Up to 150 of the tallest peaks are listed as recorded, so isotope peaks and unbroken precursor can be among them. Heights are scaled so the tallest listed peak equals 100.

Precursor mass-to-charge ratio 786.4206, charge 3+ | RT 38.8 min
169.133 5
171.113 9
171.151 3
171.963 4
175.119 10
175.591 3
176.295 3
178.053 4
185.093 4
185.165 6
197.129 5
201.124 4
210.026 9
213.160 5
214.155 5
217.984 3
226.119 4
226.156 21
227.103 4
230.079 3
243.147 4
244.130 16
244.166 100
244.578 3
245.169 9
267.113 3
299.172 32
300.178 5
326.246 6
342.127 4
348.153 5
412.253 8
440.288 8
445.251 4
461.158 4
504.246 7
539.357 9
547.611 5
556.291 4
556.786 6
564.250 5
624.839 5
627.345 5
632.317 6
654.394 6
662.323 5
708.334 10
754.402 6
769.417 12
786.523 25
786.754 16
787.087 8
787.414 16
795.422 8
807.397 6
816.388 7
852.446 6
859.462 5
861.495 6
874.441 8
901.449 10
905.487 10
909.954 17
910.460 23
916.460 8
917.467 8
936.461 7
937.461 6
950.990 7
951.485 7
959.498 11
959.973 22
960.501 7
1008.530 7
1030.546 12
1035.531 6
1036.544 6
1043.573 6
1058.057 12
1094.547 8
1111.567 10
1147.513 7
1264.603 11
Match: AVQINKN(deam)GGVEVLEHNDVPVPK (85%) / AVQIN(deam)KNGGVEVLEHNDVPVPK (10%)
The doubt is over which residue is modified.
Modifications: deamidation on N7; Elemental formula: C103H169N29O34; Monoisotopic mass: 2356.2387 Da; Error: +0.5 ppm; Intensity explained: 49%; Cleavages seen: 12 of 21; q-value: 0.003; Measured neutral mass: 2356.240 Da; Residues whose order the peaks leave open: A1-V2, N5-K6, G8-E11, V12-E14, P19-V20, P21-K22
Assigned peaks (top candidate):
- y2+, 244.166
- b3+, 299.172
- b17++ isotope, 910.460
- y2-H2O+, 226.156
- b17++, 909.954
- int(KN(deam)), 244.130
- b7+, 769.417
- b18++, 959.498
- y8+, 905.487
- b11+, 1111.567
- b17-NH3++, 901.449
- b2+, 171.113
- y2+ isotope, 245.169
- y5+, 539.357
- y4+, 440.288
- b11-NH3+, 1094.547
- b15++, 795.422
- b4+, 412.253
- b16++, 852.446
- b6+, 654.394
- int(VL-CO), 185.165
- int(VP), 197.129
- b3+ isotope, 300.178
- int(VL), 213.160
- int(VP-CO), 169.133
- int(NK), 243.147
- b11++, 556.291
- int(ND), 230.079

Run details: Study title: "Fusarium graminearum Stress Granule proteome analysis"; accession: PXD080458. Material from Fusarium graminearum was analysed. Experimental condition: extract: stress granule-enriched fraction. The peptides result from digestion with trypsin. Spectra from Q Exactive.